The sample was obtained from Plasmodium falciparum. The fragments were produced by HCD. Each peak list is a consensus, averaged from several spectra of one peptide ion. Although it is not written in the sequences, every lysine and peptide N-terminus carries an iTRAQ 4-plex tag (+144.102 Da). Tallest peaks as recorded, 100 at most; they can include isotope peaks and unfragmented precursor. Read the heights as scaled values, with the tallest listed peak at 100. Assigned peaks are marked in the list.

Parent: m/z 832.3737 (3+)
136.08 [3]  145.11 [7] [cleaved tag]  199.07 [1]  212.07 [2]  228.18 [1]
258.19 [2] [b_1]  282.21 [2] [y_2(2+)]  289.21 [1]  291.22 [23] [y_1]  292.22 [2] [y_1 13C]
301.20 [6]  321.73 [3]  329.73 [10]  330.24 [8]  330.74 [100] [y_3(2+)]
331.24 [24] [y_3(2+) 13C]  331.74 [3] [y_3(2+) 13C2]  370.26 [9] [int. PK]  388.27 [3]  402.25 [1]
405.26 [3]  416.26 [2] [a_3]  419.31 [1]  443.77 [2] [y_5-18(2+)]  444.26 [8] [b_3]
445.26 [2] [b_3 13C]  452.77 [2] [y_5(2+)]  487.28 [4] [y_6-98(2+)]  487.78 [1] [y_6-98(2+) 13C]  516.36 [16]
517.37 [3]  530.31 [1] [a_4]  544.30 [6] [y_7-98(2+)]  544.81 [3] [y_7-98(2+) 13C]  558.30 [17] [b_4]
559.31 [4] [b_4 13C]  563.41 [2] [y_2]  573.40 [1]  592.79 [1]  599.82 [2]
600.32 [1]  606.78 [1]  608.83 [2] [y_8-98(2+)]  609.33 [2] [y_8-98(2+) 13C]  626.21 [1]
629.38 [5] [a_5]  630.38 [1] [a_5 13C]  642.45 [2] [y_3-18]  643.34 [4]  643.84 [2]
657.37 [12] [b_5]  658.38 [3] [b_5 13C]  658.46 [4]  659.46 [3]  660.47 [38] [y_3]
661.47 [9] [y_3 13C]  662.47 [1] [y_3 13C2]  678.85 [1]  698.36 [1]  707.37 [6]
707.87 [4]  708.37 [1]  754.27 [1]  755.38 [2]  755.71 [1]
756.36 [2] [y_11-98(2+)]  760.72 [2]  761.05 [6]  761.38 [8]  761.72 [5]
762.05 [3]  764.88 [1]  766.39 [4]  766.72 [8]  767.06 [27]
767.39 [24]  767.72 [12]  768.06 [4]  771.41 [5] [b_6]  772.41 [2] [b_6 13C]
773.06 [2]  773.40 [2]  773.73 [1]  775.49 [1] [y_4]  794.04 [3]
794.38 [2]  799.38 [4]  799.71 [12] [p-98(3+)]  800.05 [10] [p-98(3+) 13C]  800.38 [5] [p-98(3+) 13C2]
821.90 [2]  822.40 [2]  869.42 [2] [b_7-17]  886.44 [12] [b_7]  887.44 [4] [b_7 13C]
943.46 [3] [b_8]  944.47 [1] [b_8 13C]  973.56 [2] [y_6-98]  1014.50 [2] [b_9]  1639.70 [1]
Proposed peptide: LGENVNDGAS(+79.97)ENS(+79.97)EDPKK
Probability: 99%
PTMs: phosphorylation on S10 and phosphorylation on S13
Formula: C88[13C]9H161N26[15N]3O43P2
Calculated mass: 2494.0991 Da
Explained intensity: 62%
Residues whose order the peaks leave open: G2-E3, S10-S13